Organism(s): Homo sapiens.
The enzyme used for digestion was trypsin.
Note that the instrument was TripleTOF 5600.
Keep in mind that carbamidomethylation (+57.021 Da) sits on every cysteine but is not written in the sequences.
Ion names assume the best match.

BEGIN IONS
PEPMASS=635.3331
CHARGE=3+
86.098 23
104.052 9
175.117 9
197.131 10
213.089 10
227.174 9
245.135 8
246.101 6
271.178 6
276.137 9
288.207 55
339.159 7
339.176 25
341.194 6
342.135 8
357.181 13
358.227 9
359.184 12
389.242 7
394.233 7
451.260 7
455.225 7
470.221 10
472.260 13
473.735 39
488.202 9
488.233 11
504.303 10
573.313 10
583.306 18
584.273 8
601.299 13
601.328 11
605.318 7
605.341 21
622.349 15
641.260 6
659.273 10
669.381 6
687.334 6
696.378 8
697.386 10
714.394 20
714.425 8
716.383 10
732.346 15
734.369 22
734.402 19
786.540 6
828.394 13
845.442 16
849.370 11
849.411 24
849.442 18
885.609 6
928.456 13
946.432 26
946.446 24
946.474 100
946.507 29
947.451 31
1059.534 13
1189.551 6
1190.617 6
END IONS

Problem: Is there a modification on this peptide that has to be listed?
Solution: The answer is no.

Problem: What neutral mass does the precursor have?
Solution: 1902.977 Da. Working: subtract the proton mass 1.00728 from the m/z, then multiply by 3.

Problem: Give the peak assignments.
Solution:
175.12 y1 +R
288.21 y2 +L
605.32 y5 +TTD
734.37 y6 +E
849.41 y7 +D
946.45 y8 +P
473.74 y8++
1059.53 y9 +L
357.18 b3 +ELN
601.30 b5 +MI
714.39 b6 +I
845.44 b7 +M
271.18 y2-NH3
359.18 y6-NH3++
928.46 y8-H2O
583.31 b5-H2O
584.27 b5-NH3
696.38 b6-H2O
828.39 b7-NH3
573.31 a5
472.26 internal LNMI
86.10 L/I immonium
104.05 M immonium

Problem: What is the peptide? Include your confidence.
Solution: ELNMIIMLPDETTDLR (very high)

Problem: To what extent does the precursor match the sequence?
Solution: Computed m/z 635.3216, giving +18.0 ppm error.

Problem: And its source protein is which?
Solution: Serpin B6 (SERPINB6, P35237), residues 227 to 242.